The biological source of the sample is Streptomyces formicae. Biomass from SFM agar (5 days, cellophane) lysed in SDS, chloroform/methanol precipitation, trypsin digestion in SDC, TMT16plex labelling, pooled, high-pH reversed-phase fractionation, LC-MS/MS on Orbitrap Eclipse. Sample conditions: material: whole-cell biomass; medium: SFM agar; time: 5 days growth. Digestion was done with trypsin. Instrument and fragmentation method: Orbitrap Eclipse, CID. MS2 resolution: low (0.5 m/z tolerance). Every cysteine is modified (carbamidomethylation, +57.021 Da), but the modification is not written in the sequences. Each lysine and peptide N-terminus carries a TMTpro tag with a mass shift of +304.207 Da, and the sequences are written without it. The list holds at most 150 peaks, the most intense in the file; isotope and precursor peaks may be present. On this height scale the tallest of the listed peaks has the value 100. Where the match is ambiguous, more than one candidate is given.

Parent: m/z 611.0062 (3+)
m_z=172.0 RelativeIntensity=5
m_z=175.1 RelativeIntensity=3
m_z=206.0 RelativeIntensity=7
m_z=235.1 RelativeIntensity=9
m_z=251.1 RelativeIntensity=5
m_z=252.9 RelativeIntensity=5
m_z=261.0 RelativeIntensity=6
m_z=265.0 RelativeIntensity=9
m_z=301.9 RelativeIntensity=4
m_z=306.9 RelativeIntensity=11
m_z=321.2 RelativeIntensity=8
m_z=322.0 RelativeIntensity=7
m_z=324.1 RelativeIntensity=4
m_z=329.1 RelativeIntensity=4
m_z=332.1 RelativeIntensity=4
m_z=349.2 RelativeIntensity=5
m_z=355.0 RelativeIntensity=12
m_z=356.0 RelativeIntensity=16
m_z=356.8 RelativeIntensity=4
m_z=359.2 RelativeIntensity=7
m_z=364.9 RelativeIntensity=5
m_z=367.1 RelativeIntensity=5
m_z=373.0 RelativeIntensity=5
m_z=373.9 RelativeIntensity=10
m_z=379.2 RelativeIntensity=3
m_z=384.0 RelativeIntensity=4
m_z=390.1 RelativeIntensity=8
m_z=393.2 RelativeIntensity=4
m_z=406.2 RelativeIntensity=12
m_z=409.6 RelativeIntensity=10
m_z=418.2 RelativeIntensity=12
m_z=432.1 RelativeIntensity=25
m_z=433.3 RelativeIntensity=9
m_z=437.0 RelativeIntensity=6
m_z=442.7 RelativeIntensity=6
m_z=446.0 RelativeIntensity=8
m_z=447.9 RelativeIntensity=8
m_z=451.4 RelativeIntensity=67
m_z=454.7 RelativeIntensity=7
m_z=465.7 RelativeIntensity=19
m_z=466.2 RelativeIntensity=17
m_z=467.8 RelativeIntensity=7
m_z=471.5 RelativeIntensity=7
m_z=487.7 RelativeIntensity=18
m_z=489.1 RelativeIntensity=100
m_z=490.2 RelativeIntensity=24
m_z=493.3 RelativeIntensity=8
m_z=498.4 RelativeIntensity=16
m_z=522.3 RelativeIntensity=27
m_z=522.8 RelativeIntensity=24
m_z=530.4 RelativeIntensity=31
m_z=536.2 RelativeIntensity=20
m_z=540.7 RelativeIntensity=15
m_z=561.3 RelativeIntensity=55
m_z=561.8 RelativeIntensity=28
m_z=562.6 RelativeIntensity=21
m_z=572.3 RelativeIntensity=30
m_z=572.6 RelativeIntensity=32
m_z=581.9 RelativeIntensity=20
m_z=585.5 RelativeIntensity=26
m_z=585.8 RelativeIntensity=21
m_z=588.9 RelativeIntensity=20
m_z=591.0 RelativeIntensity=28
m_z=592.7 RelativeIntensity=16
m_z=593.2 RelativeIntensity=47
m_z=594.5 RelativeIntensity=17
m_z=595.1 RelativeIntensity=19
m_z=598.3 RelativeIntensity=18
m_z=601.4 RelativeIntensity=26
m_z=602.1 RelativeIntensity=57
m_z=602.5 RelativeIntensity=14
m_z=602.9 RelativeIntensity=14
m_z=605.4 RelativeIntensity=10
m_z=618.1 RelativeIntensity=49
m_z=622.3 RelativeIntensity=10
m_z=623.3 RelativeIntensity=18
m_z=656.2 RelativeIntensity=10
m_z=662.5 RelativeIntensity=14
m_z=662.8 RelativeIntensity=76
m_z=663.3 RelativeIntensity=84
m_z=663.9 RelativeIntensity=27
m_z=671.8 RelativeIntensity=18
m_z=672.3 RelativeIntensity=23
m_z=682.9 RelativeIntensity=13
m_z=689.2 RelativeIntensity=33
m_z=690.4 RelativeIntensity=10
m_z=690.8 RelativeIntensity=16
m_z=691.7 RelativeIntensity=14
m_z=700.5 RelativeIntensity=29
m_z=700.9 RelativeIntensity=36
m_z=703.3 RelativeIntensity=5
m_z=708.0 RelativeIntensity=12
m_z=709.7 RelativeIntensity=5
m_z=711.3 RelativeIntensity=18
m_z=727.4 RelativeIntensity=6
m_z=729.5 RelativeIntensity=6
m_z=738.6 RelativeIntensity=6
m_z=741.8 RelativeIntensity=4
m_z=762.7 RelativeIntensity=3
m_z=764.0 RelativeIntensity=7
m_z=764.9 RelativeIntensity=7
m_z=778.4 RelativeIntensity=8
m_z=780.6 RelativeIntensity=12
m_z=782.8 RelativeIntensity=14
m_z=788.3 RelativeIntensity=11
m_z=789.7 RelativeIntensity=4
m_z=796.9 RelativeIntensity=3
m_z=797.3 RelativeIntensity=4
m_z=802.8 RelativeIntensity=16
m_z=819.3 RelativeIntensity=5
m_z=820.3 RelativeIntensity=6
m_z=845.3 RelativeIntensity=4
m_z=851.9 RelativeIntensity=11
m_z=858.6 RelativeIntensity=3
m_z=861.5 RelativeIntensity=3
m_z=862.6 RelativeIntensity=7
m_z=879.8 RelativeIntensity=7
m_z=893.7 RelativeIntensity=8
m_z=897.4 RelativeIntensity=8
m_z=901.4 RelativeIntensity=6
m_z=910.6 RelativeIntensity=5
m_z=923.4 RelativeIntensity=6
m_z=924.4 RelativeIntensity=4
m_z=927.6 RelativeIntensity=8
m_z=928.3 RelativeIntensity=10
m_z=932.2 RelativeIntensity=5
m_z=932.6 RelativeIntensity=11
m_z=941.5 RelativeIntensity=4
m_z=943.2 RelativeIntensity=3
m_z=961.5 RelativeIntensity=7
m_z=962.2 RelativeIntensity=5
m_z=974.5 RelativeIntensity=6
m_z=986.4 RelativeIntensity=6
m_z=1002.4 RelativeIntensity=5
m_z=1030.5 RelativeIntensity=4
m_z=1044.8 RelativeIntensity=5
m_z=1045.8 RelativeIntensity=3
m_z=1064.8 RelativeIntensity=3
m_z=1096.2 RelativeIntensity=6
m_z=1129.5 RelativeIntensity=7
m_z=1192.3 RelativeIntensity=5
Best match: WPNDLLVTVGGAER
ID confidence: 0.90
Mass error: +0.4 ppm | Matched intensity: 23% | Bonds covered: 7 of 13 | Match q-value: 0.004 | From protein: biotin--[biotin carboxyl-carrier protein] ligase (KY5_5063, A0A291QEE3) | Location: 131-144 | Stretches of unproven order: W1-N3, D4-L5, T8-V9, G11-E13
Annotation: y5 = 489.1, b9-H2O++ = 662.8, y9++ = 451.4, b10++ = 700.9, y7 = 689.2, b7++ = 572.3, y4 = 432.1, y5 M+1 = 490.2, b9++ = 671.8, y8 = 788.3, y12++ or b8++ = 622.3, y7 M+1 = 690.4, y4 M+1 = 433.3, y11 = 1129.5, y9 = 901.4, y1 = 175.1